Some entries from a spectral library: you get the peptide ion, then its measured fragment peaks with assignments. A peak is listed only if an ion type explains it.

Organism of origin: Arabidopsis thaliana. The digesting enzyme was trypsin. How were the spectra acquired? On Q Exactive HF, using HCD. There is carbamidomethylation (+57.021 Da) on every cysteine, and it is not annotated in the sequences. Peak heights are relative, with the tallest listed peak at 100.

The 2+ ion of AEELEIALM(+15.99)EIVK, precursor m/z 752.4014
102.055 <5.3%> [imm E]
129.102 <10.8%> [y(1)-H2O]
130.086 <7.2%> [y(1)-NH3]
147.113 <25.0%> [y(1)]
173.092 <45.9%> [a(2)]
201.087 <100.0%> [b(2)]
215.139 <24.5%> [EL-CO internal]
225.123 <7.2%> [EL-H2O internal]
243.135 <24.5%> [EL internal]
246.181 <9.2%> [y(2)]
330.129 <83.1%> [b(3)]
354.167 <21.7%> [EEL-H2O internal]
372.176 <20.2%> [EEL internal]
415.216 <6.5%> [a(4)]
425.198 <6.4%> [b(4)-H2O]
443.213 <20.2%> [b(4)]
572.258 <23.2%> [b(5)]
635.341 <10.2%> [y(5)]
684.425 <7.1%> [y(6)-CH4SO]
748.428 <37.5%> [y(6)]
819.463 <70.5%> [y(7)]
868.550 <20.7%> [y(8)-CH4SO]
932.545 <52.8%> [y(8)]
1061.594 <37.9%> [y(9)]
1174.681 <18.6%> [y(10)]
1303.722 <5.7%> [y(11)]
Estimated confidence: 0.99

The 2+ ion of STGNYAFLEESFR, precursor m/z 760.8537
120.081 <42.4%> [imm F]
136.076 <33.4%> [imm Y]
161.092 <22.4%> [a(2)]
171.076 <14.1%> [b(2)-H2O]
172.071 <5.8%> [GN internal]
175.119 <24.3%> [y(1)]
189.088 <24.8%> [b(2)]
219.113 <15.8%> [AF internal]
228.098 <15.0%> [b(3)-H2O]
273.120 <6.2%> [TGN internal]
332.197 <19.2%> [AFL internal]
335.136 <16.1%> [GNY internal]
342.142 <5.6%> [b(4)-H2O]
343.125 <6.3%> [b(4)-NH3]
360.152 <22.7%> [b(4)]
409.219 <15.8%> [y(3)]
495.219 <9.8%> [a(5)]
506.189 <12.6%> [b(5)-NH3]
523.216 <15.9%> [b(5)]
538.262 <27.4%> [y(4)]
577.228 <10.7%> [b(6)-NH3]
667.308 <48.0%> [y(5)]
780.390 <65.0%> [y(6)]
927.460 <98.3%> [y(7)]
998.494 <100.0%> [y(8)]
1161.561 <29.2%> [y(9)]
1332.625 <27.4%> [y(11)]
Estimated confidence: 0.99

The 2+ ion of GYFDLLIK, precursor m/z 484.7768
120.081 <28.6%> [imm F]
129.103 <2.7%> [y(1)-H2O]
136.076 <61.5%> [imm Y]
147.113 <9.7%> [y(1)]
193.097 <100.0%> [a(2)]
221.091 <11.9%> [b(2)]
260.196 <9.6%> [y(2)]
342.203 <9.3%> [DLL internal]
373.280 <3.2%> [y(3)]
376.188 <17.0%> [FDL internal]
489.270 <5.6%> [FDLL internal]
601.389 <10.7%> [y(5)]
748.461 <33.4%> [y(6)]
Estimated confidence: 0.99

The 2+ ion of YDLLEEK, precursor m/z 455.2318
102.056 <3.2%> [imm E]
129.103 <14.5%> [y(1)-H2O]
130.086 <4.7%> [y(1)-NH3]
136.076 <100.0%> [imm Y]
147.113 <9.6%> [y(1)]
201.123 <26.9%> [DL-CO internal]
227.176 <2.9%> [LL internal]
229.118 <10.5%> [DL internal]
243.134 <3.8%> [LE internal]
251.102 <21.8%> [a(2)]
258.145 <15.6%> [y(2)-H2O]
276.156 <12.2%> [y(2)]
279.097 <15.9%> [b(2)]
372.176 <2.7%> [LEE internal]
387.187 <11.6%> [y(3)-H2O]
405.200 <11.1%> [y(3)]
518.282 <16.9%> [y(4)]
631.367 <25.7%> [y(5)]
746.391 <26.7%> [y(6)]
Estimated confidence: 0.99

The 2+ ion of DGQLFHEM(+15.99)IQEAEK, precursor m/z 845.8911
101.071 <13.0%> [imm Q]
129.103 <35.4%> [y(1)-H2O]
130.086 <27.2%> [y(1)-NH3]
147.113 <60.5%> [y(1)]
258.144 <16.3%> [y(2)-H2O]
276.155 <27.2%> [y(2)]
301.114 <67.6%> [b(3)]
347.192 <33.0%> [y(3)]
414.199 <27.3%> [b(4)]
476.234 <20.1%> [y(4)]
556.760 <10.4%> [y(9)-H2O++]
561.268 <10.7%> [b(5)]
565.759 <9.6%> [y(9)++]
604.294 <11.4%> [y(5)]
639.295 <19.8%> [y(10)++]
695.836 <14.4%> [y(11)++]
698.329 <18.4%> [b(6)]
788.382 <25.4%> [y(13)++]
813.891 <100.0%> [precursor-CH4SO++]
827.371 <12.7%> [b(7)]
836.875 <13.4%> [precursor-H2O++]
837.381 <20.9%> [precursor-NH3++]
929.460 <10.4%> [y(8)-CH4SO]
993.458 <25.0%> [y(8)]
1066.515 <17.2%> [y(9)-CH4SO]
1112.510 <45.5%> [y(9)-H2O]
1130.515 <33.3%> [y(9)]
1213.586 <15.5%> [y(10)-CH4SO]
1277.586 <24.4%> [y(10)]
1415.633 <9.7%> [b(12)]
Estimated confidence: 0.99